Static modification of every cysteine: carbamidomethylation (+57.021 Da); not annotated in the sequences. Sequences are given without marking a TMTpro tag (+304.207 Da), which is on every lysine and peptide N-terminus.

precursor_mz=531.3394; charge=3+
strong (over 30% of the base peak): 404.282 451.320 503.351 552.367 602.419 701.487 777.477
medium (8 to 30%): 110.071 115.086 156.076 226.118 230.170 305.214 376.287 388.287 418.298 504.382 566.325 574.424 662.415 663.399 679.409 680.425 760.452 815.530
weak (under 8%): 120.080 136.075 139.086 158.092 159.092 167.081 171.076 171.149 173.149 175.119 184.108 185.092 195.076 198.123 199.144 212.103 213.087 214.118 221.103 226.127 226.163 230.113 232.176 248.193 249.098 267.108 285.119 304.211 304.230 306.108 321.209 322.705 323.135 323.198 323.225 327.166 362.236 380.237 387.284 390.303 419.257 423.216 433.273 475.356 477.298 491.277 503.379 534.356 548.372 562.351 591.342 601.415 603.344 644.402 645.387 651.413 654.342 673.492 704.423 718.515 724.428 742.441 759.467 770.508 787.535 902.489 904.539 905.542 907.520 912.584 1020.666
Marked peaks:
451.32  y1 +K
226.16  y1++
552.37  y2 +T
680.43  y3 +Q
777.48  y4 +P
404.28  b1 +V
503.35  b2 +V
602.42  b3 +V
701.49  b4 +V
815.53  b5 +N
912.58  b6 +P
534.36  y2-H2O
662.42  y3-H2O
663.40  y3-NH3
759.47  y4-H2O
760.45  y4-NH3
380.24  y4-H2O++
376.29  a1
475.36  a2
574.42  a3
673.49  a4
787.54  a5
171.15  internal VV-CO
184.11  internal NP-CO
198.12  internal PQ-CO
199.14  internal VV
212.10  internal NP
214.12  internal VN
226.12  internal PQ
230.11  internal QT
327.17  internal PQT
305.21  cleaved tag
Match: VVVVNPQTK (0.99)
PTMs: only the fixed ones; Calculated monoisotopic mass: 1590.9954 Da; Error: +0.6 ppm; Intensity explained: 69%; Cleavages seen: 8 of 8; From protein: Heterogeneous nuclear ribonucleoprotein A0 (Hnrnpa0, Q9CX86); Location: 37-45; Specificity: one end was not made by the enzyme

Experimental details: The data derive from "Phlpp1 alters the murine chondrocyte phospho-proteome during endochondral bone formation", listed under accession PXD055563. Origin (species): Mus musculus. Conditions of this sample: material: chondrocytes; extract: total protein (unenriched); fraction: 04. Peptides were generated by digestion with trypsin. These spectra were measured on Orbitrap Fusion Lumos.